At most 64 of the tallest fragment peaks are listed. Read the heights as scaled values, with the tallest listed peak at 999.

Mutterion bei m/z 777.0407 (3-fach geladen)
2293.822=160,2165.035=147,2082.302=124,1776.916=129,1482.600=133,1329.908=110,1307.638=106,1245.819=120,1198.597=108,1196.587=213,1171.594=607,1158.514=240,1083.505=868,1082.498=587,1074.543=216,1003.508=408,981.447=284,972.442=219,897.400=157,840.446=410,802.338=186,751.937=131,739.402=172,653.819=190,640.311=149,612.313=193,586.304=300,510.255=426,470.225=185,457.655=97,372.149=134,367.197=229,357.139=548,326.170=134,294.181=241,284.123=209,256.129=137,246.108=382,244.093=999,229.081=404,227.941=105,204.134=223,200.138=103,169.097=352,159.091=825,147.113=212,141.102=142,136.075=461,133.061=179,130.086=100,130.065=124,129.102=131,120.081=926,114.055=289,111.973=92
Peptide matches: {"FGGGAEPGELGWPAYTTATVYGK": "90%"}
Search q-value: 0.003 | Observed mass: 2328.100 Da | Order taken from the database: F1-E9, L10-G11, T17-V20
Ion assignments:
2293.822=160 n/a,2165.035=147 n/a,2082.302=124 n/a,1776.916=129 n/a,1482.600=133 n/a,1329.908=110 n/a,1307.638=106 n/a,1245.819=120 n/a,1198.597=108 n/a,1196.587=213 n/a,1171.594=607 y11,1158.514=240 b12,1083.505=868 n/a,1082.498=587 n/a,1074.543=216 y10,1003.508=408 y9,981.447=284 n/a,972.442=219 b11,897.400=157 n/a,840.446=410 y8,802.338=186 b9,751.937=131 n/a,739.402=172 y7,653.819=190 n/a,640.311=149 internal PGELGW,612.313=193 n/a,586.304=300 y11 2+,510.255=426 n/a,470.225=185 n/a,457.655=97 n/a,372.149=134 n/a,367.197=229 y3,357.139=548 n/a,326.170=134 n/a,294.181=241 n/a,284.123=209 internal EPG,256.129=137 n/a,246.108=382 n/a,244.093=999 n/a,229.081=404 n/a,227.941=105 n/a,204.134=223 y2,200.138=103 n/a,169.097=352 internal PA,159.091=825 W immonium,147.113=212 y1,141.102=142 internal PA-CO,136.075=461 Y immonium,133.061=179 n/a,130.086=100 y1-NH3,130.065=124 n/a,129.102=131 y1-H2O,120.081=926 F immonium,114.055=289 n/a,111.973=92 n/a

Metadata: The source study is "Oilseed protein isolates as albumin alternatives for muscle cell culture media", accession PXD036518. Alkaline extraction (pH 12.5), acid precipitation (pH 4.5), resolubilization at pH 7.2, 3 kDa ultrafiltration; DTT/IAA, S-trap trypsin digestion; nanoLC C18 100-min gradient, Orbitrap Exploris 480 DDA. The sample: organism: Brassica napus; material: rapeseed protein isolate; extract: alkaline extraction, acid precipitation, soluble at pH 7.2, ultrafiltration 3 kDa. Digestion enzyme: trypsin. Run on Orbitrap Exploris 480, fragmented with HCD.